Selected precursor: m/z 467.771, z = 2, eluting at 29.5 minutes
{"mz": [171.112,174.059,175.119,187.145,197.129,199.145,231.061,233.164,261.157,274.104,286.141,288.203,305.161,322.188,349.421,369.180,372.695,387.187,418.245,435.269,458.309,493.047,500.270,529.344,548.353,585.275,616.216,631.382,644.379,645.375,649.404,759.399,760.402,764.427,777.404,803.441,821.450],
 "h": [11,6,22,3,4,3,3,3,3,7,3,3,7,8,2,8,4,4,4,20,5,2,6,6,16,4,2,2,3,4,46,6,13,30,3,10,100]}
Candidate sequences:
- IGDTILFR | 99%
Intensity explained: 80%
Backbone bonds with an ion: 7 of 7
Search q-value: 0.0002
Residues the ladder does not order: none
Ions assigned:
171.112	b2
175.119	y1
233.164	int LF-CO
261.157	int LF
274.104	int GDT
286.141	b3
305.161	y2-NH3
322.188	y2
369.180	b4-H2O
387.187	b4
418.245	y3-NH3
435.269	y3
500.270	b5
548.353	y4
631.382	y5-H2O
649.404	y5
764.427	y6
803.441	y7-H2O
821.450	y7

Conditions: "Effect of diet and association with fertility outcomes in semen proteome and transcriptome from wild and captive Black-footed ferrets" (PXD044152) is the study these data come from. Taxon: Mustela nigripes. Sample conditions: material: semen (pooled by diet group); method: C18 nanoLC 60 min, Orbitrap Exploris 480, data-dependent acquisition. Proteolytic enzyme: trypsin.